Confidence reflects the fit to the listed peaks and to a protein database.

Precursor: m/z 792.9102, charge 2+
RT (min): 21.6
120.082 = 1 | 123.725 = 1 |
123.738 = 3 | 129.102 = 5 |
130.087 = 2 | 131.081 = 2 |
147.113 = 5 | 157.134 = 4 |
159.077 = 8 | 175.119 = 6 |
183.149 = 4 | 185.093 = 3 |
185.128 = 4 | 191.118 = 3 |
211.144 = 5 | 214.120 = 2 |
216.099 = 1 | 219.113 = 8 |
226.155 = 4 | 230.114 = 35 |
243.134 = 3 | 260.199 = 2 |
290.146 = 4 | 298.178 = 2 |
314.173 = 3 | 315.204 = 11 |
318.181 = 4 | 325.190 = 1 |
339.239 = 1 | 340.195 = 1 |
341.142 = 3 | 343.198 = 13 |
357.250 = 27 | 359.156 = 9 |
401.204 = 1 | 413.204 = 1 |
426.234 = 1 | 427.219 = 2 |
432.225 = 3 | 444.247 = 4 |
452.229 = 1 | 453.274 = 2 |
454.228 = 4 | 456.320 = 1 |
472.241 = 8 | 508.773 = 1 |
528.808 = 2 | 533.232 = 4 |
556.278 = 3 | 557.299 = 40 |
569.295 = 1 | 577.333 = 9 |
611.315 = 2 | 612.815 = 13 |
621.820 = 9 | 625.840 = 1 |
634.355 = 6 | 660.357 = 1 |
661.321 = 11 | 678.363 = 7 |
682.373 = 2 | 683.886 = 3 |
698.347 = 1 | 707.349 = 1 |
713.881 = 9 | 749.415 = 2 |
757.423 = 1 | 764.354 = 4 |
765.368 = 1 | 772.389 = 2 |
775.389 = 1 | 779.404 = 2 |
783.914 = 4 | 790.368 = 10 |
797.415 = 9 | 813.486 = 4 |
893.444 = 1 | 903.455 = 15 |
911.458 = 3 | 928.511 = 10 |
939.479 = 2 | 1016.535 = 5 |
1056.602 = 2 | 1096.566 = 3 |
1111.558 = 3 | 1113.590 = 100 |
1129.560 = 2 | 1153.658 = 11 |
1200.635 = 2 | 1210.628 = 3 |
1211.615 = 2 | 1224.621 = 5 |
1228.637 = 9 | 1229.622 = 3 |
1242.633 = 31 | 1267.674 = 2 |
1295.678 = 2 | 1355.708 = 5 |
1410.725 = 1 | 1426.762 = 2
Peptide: SAAIEPILEKNEDR - 90%
Monoisotopic mass: 1583.8155 Da | Error: -6.1 ppm | Intensity explained: 66% | Cleavages seen: 11 of 13 | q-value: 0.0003 | Protein match: ribonucleoside-diphosphate reductase (Celly_1671, F0RAT9) | Residues: 2-15 | Precursor neutral mass: 1583.806 Da
Ion assignments: 175.119: y1+ | 290.146: y2+ | 533.232: y4+ | 661.321: y5+ | 790.368: y6+ | 903.455: y7+ | 452.229: y7++ | 1016.535: y8+ | 508.773: y8++ | 1113.590: y9+ | 557.299: y9++ | 1242.633: y10+ | 621.820: y10++ | 1355.708: y11+ | 678.363: y11++ | 1426.762: y12+ | 713.881: y12++ | 159.077: b2+ | 230.114: b3+ | 343.198: b4+ | 472.241: b5+ | 569.295: b6+ | 682.373: b7+ | 1295.678: b12+ | 1410.725: b13+ | 1096.566: y9-NH3+ | 1224.621: y10-H2O+ | 612.815: y10-H2O++ | 325.190: b4-H2O+ | 454.228: b5-H2O+ | 131.081: a2+ | 315.204: a4+ | 444.247: a5+ | 783.914: prec-H2O++ | 157.134: int(AI-CO) | 183.149: int(PI-CO) | 185.128: int(AI) | 211.144: int(PI) | 243.134: int(IE) | 314.173: int(AIE) | 453.274: int(IEPI)

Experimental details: Species in the dataset: Cellulophaga lytica and Pseudosulfitobacter pseudonitzschiae. Sample details: material: cells from agar colonies; medium: RMAR agar (1.2% agar). Enzyme used for proteolysis: trypsin. The mass spectrometer used was Orbitrap Exploris 480, with HCD as the fragmentation method.